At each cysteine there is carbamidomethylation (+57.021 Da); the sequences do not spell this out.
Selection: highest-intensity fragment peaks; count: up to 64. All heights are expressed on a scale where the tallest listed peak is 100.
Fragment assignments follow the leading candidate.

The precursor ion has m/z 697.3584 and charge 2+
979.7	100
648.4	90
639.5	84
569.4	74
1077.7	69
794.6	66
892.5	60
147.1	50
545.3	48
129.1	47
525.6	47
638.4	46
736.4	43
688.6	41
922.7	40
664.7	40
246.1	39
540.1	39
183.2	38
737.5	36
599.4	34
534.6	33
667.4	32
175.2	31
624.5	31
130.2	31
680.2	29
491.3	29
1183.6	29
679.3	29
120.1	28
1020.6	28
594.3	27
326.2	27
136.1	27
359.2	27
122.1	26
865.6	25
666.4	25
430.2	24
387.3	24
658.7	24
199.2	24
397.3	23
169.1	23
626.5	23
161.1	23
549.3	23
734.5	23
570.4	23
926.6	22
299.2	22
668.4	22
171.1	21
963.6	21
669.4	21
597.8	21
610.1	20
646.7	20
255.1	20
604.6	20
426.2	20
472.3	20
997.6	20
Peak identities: 129.1 y1-H2O; 147.1 y1; 161.1 a2; 171.1 b2-H2O; 246.1 y2; 299.2 b3-H2O; 359.2 y3; 472.3 y4; 569.4 y5; 570.4 y5 isotope; 597.8 y13-H3PO4++; 638.4 y6-H3PO4; 648.4 precursor-H3PO4++; 688.6 precursor-H2O++; 736.4 y6; 794.6 y8-H3PO4; 865.6 y9-H3PO4; 892.5 y8; 963.6 y9; 979.7 y11-H3PO4; 1020.6 y10; 1077.7 y11
Best candidate: TSQGGAGVS[Phospho]PLLVK
Posterior probability: 99%
Elemental formula: C57H101N16O22P | Monoisotopic mass: 1392.7014 Da | Protein's organism: Homo sapiens

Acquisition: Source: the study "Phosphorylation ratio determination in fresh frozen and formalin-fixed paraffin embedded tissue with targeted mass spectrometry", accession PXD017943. Sample: Homo sapiens. Recorded for this sample: material: formalin-fixed paraffin-embedded brain tissue; clinical group: glioblastoma multiforme. Acquisition instrument: Orbitrap Fusion Lumos. Fragment masses are of low resolution, good to about 0.5 m/z.